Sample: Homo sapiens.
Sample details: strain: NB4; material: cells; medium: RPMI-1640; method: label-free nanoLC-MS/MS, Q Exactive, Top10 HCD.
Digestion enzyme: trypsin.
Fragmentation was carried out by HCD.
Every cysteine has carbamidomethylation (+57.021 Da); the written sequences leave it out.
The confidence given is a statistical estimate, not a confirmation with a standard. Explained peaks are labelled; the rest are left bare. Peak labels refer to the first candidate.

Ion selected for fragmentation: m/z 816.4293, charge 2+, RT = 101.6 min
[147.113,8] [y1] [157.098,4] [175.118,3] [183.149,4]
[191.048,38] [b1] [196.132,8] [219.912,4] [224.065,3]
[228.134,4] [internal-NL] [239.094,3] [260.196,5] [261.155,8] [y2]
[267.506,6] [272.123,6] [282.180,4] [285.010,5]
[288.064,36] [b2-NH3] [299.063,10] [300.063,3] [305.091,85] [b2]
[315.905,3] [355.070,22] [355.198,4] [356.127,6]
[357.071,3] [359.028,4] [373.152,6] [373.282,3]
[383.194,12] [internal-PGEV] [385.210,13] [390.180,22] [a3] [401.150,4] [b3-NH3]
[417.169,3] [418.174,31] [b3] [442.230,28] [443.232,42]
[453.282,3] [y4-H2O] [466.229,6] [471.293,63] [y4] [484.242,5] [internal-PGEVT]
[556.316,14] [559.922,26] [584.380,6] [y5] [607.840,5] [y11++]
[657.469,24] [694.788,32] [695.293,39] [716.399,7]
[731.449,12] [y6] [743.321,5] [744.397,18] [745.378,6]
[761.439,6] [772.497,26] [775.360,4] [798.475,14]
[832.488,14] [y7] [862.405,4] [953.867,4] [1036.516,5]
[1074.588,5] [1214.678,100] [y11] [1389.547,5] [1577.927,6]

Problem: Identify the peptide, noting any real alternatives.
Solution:
1. [+43.0058]-M[+15.9949]NLPGEVTFLPLNK - 99%

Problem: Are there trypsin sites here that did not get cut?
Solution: It has none.

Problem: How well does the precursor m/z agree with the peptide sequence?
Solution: Theoretical m/z = 816.4267, thus error = +3.2 ppm.

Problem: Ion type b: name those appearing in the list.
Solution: b1, b2 and b3.

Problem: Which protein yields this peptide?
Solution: Structural maintenance of chromosomes protein 3 (SMC3, Q9UQE7), residues 579 to 592.